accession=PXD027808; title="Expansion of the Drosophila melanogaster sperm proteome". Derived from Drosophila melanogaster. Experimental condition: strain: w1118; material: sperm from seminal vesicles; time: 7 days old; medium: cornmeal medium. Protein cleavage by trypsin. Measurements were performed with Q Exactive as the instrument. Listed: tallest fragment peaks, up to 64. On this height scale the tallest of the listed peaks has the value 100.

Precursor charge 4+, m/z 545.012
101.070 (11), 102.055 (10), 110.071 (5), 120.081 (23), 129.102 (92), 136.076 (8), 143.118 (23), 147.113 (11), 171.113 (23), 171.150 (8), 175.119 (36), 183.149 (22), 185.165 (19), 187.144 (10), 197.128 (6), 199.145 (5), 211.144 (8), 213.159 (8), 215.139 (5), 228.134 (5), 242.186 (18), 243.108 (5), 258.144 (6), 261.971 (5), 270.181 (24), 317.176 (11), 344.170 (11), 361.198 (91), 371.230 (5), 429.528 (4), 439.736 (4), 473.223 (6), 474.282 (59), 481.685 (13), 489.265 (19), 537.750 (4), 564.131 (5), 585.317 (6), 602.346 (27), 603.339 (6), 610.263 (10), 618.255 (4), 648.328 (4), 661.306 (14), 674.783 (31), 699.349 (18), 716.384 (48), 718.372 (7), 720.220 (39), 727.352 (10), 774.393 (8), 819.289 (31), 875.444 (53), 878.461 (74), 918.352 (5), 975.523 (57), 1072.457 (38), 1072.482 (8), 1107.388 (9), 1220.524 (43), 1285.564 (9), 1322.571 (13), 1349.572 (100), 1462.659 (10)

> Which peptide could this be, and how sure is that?
1. IKEGDDREEM(+15.99)ELNQIWR - very strong

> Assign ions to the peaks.
y2 = 361.198, y3 = 474.282, y5 = 716.384, y1 = 175.119, b11++ = 674.783, y4 = 602.346, b2 = 242.186, y5-NH3 = 699.349, imm. Q = 101.070, y2-NH3 = 344.170, b10++ = 610.263, imm. E = 102.055, b9 = 1072.482, y4-NH3 = 585.317, b3 = 371.230